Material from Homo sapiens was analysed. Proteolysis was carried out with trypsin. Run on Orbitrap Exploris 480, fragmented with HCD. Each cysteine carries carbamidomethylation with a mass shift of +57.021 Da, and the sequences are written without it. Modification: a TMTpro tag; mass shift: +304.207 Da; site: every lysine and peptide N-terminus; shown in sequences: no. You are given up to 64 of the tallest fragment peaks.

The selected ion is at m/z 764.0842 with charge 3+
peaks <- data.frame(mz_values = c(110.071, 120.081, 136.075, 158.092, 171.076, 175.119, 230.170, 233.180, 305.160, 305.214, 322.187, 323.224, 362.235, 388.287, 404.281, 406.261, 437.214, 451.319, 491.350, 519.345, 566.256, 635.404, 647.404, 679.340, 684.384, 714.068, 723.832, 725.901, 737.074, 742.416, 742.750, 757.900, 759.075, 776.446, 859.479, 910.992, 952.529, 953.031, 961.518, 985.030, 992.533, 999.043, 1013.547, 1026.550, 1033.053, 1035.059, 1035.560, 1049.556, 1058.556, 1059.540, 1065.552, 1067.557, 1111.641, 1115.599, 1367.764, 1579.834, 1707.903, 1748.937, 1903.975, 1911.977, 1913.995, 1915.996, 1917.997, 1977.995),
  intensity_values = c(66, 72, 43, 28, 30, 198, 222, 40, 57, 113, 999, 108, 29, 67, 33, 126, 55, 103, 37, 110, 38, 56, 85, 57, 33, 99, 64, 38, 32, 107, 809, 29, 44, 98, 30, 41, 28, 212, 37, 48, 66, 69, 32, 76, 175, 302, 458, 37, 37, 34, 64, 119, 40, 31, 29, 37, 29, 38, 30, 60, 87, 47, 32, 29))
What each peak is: [(120.081, "imm. F"), (158.092, "y1-17"), (175.119, "y1"), (305.160, "y2-17"), (305.214, "intact tag"), (322.187, "y2"), (406.261, "b1"), (437.214, "y3"), (491.350, "a2"), (519.345, "b2"), (566.256, "y4"), (647.404, "b3"), (679.340, "y5"), (684.384, "y8^2"), (725.901, "y9-64^2"), (742.750, "precursor-64^3"), (757.900, "y9^2"), (776.446, "b4"), (859.479, "b5-64"), (985.030, "b11^2"), (1049.556, "b12-18^2"), (1058.556, "b12^2"), (1111.641, "y6"), (1115.599, "b7-64"), (1367.764, "y8"), (1579.834, "y10-64"), (1707.903, "y11-64")]
Interpretation: TIQEM[Oxidation]QQKLEDFR
Probability: 99%
Modifications: oxidation on M5; Formula: C87[13C]14H166N22[15N]4O31S; Error: +1.0 ppm; Share of listed intensity explained: 51%; Protein's organism: Homo sapiens; Precursor neutral mass: 2289.231 Da